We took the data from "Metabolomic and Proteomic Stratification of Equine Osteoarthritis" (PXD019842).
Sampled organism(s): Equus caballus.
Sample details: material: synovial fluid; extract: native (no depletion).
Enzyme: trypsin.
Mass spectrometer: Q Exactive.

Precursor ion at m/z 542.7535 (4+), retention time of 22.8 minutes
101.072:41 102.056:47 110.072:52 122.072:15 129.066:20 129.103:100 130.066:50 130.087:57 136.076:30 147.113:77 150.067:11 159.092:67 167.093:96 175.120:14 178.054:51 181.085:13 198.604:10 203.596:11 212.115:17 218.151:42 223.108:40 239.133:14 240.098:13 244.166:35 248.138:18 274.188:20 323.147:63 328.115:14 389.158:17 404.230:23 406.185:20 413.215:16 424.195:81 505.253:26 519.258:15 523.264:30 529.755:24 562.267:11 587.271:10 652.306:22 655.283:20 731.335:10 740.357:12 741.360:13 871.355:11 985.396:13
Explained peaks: y1 147.113 | y2 218.151 | y3 404.230 | y4 519.258 | y6 731.335 | y9++ 529.755 | y10++ 587.271 | b2 323.147 | b3 424.195 | b4 523.264 | b5 652.306 | y1-H2O 129.103 | y1-NH3 130.087 | b3-H2O 406.185 | b3-H2O++ 203.596 | b4-H2O 505.253 | a1 167.093 | internal PDD 328.115 | Imm-Q 101.072 | Imm-E 102.056 | Imm-H 110.072 | Imm-W 159.092
Best candidate: (cam)-HQTVEQNTDGRNPDDWAK [55%] / H(cam)QTVEQNTDGRNPDDWAK [20%]
These differ only in where the modification sits.